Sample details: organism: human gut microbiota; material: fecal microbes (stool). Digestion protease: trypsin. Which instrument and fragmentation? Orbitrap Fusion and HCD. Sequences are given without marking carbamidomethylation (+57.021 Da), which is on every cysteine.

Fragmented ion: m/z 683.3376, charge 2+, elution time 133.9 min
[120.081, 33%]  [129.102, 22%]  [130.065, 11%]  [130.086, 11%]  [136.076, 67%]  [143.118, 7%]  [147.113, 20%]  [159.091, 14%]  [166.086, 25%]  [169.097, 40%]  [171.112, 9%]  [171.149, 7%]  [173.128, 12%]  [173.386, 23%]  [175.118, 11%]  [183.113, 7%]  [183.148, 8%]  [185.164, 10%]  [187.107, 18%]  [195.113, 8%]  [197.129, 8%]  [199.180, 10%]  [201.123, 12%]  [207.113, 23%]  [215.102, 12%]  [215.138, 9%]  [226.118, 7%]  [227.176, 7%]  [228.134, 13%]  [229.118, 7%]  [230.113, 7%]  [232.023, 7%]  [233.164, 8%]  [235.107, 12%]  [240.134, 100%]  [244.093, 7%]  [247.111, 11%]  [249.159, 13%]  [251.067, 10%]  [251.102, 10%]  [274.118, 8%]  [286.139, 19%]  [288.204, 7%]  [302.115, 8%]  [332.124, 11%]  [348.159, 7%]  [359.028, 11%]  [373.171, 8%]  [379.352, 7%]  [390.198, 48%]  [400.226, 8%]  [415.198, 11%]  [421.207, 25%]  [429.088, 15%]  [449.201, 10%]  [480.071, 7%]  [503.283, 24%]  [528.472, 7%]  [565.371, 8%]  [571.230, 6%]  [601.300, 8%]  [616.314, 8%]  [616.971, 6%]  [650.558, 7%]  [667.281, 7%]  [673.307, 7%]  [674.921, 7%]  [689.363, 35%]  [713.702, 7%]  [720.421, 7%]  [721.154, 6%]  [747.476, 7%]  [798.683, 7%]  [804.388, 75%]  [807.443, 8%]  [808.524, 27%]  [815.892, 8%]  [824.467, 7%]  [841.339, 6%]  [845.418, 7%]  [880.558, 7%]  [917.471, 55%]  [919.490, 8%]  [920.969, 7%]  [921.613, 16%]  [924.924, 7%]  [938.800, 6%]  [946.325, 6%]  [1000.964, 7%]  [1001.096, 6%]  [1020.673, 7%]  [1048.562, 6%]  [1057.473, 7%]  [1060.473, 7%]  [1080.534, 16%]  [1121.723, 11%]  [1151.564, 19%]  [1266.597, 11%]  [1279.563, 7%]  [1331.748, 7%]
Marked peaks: 147.113 -> y1+, 390.198 -> y3+, 503.283 -> y4+, 689.363 -> y5+, 804.388 -> y6+, 917.471 -> y7+, 1080.534 -> y8+, 1151.564 -> y9+, 1266.597 -> y10+, 215.102 -> b2+, 286.139 -> b3+, 449.201 -> b4+, 129.102 -> y1-H2O+, 130.086 -> y1-NH3+, 373.171 -> y3-NH3+, 187.107 -> a2+, 421.207 -> a4+, 415.198 -> int. IDW, 136.076 -> Y immonium, 159.091 -> W immonium
Best match: VS[Formyl]AYIDWINEK (high, 85%)
Modified residues: formylation on S2
Calculated mass: 1364.6612 Da
Explained intensity: 37%
Backbone bonds with an ion: 9 of 10
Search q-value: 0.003
Observed mass: 1364.661 Da